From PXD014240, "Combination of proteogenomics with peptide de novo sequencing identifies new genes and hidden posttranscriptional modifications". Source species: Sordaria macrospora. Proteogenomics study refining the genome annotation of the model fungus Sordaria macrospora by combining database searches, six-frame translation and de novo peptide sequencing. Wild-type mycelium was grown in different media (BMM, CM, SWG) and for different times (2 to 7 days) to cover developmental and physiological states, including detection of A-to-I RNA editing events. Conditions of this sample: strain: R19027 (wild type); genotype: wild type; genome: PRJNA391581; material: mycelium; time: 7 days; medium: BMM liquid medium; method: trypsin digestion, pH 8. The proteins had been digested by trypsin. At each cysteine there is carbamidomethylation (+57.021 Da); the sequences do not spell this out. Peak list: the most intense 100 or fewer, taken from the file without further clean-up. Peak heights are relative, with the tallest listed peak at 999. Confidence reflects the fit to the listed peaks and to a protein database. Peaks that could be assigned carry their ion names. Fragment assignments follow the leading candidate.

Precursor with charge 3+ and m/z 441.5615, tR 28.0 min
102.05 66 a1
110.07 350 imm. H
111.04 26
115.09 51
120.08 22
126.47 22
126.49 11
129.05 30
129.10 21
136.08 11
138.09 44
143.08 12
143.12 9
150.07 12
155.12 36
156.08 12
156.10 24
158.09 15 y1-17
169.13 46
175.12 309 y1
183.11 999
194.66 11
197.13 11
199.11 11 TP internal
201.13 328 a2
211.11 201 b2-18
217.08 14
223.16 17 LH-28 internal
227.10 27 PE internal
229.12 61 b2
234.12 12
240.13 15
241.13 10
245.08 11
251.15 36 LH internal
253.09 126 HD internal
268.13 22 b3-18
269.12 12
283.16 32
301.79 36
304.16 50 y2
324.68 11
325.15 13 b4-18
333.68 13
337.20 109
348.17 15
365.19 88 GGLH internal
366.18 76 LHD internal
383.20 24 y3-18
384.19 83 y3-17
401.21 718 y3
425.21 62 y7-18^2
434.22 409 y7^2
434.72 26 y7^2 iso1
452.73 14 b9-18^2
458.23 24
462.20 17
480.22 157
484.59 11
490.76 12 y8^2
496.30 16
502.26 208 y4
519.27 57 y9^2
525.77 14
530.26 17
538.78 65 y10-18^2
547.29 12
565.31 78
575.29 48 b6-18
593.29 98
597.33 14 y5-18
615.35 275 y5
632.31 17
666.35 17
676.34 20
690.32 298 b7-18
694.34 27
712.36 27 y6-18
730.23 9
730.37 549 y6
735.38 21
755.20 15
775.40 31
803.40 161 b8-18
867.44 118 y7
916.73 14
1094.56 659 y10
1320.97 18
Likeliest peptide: EVGGLHDLTPER (confidence 99%)
Mods: none
Elemental formula: C56H91N17O20
Error: +0.0 ppm
Share of listed intensity explained: 71%
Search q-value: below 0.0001
Protein's organism: Sordaria macrospora
Order not fixed by the main ion series: E1-V2